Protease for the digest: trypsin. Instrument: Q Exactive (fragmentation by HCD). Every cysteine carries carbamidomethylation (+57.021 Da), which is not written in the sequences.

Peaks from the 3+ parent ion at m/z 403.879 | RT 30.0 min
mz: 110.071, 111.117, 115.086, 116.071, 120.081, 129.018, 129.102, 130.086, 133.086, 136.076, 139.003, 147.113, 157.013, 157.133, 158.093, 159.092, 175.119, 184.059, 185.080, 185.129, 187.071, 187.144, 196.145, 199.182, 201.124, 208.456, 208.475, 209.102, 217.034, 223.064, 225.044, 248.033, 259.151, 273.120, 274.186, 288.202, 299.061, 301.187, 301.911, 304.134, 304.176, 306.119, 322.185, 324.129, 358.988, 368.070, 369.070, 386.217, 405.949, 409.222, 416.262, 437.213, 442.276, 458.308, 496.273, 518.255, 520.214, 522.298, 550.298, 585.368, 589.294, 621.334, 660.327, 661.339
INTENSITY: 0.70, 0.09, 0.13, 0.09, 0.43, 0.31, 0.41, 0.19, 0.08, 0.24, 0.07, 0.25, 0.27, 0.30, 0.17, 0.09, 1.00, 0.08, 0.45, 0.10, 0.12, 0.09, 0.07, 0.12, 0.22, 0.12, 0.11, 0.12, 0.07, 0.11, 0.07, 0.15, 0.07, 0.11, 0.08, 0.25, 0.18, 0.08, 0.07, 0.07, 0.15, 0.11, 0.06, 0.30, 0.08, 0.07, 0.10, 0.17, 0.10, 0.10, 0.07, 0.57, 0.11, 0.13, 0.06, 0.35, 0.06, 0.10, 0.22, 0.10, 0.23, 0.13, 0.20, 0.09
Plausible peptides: {"HADLLAADIDR": "50%", "HADLLAADLDR": "50%"}
Neutral mass: 1208.615 Da
Ions assigned (top candidate): 110.071 immonium H, 158.093 y1-NH3, 175.119 y1, 209.102 b2, 273.120 y2-NH3, 306.119 b3-H2O, 324.129 b3, 437.213 b4, 518.255 y4, 522.298 a5, 550.298 b5, 589.294 y5, 621.334 b6, 660.327 y6